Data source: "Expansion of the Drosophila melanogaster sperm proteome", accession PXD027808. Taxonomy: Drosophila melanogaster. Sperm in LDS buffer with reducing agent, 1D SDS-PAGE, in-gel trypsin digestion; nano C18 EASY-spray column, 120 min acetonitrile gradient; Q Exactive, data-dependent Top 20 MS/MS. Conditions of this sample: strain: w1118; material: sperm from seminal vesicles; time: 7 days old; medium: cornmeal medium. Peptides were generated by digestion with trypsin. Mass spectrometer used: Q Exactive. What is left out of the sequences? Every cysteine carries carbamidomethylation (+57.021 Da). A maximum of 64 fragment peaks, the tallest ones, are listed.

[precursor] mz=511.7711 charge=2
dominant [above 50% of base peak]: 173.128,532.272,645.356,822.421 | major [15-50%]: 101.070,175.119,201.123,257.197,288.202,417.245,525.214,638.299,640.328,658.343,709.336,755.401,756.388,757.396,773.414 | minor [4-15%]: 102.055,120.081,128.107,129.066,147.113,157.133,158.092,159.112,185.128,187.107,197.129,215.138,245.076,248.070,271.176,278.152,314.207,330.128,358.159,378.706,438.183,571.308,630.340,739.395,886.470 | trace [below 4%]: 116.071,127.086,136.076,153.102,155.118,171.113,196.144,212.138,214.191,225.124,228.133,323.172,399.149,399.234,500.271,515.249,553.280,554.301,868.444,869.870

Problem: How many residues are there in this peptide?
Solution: It has 9 residues.

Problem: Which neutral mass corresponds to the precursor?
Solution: Computed: 1021.528 Da. Method: (m/z − 1.00728) × 2.

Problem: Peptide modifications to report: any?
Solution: No, nothing to report.

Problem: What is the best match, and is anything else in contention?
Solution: TVLAISCMK 0.99

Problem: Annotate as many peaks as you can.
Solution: {"a2": 173.13, "y7": 822.42, "b2": 201.12, "y6": 709.34, "y5": 638.30, "y4": 525.21, "y3": 438.18, "y1": 147.11, "b3": 314.21, "y2": 278.15}
Probably co-isolated: KIEEASVQIDELR, 3+, precursor 510.61. Ions: y1 175.12, y2 288.20, y3 417.25, b4 500.27, y4 532.27, b5 571.31, y5 645.36, b6 658.34, y6 773.41